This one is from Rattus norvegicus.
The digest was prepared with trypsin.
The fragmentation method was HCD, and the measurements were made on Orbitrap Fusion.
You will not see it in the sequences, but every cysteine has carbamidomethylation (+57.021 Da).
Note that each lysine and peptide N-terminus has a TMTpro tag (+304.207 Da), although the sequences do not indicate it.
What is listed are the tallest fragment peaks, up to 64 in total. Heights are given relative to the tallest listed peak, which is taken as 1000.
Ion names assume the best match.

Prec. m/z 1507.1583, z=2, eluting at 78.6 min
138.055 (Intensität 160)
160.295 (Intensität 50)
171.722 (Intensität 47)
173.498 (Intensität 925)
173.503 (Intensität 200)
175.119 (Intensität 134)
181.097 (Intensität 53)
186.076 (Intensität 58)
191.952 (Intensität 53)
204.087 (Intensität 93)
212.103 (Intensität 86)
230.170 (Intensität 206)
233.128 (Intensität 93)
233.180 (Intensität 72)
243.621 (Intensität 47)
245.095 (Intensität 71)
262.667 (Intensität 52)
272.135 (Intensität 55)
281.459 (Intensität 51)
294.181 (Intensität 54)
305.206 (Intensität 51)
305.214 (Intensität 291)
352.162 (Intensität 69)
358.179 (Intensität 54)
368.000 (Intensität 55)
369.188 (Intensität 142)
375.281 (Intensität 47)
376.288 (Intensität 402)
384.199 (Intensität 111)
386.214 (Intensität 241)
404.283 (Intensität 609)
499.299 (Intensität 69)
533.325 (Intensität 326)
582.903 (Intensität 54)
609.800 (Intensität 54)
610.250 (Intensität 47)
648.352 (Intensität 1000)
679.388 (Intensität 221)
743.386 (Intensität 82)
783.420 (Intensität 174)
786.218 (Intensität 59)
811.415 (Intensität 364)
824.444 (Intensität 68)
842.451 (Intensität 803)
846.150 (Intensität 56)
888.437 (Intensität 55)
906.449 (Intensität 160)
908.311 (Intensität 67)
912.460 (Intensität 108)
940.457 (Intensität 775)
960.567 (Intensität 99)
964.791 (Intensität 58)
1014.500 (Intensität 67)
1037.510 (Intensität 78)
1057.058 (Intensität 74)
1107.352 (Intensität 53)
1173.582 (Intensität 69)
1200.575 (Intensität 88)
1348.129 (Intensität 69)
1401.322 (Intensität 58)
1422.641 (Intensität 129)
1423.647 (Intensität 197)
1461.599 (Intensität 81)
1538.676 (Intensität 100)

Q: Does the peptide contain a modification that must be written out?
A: Yes. Modification list: oxidation on M19.

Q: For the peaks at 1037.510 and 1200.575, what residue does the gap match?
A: Measured gap 163.065 versus residue mass 163.063: a match to tyrosine (Y).

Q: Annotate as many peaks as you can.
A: 175.12 (y1), 386.21 (y3), 499.30 (y4), 743.39 (y6), 906.45 (y7), 404.28 (b1), 533.33 (b2), 648.35 (b3), 811.42 (b4), 940.46 (b5), 1037.51 (b6), 1200.58 (b7), 272.14 (y2-NH3), 369.19 (y3-NH3), 679.39 (y6-CH4SO), 842.45 (y7-CH4SO), 1014.50 (y9-CH4SO), 1422.64 (y13-CH4SO), 376.29 (a1), 783.42 (a4), 912.46 (a5), 212.10 (int PN), 245.10 (int PM(+15.99)), 358.18 (int PM(+15.99)L), 305.21 (cleaved tag), 1423.65 (y13-CH4SO isotope)

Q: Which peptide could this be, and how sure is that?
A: VEDYEPYPDDGMGYGDYPM(+15.99)LPNR 99%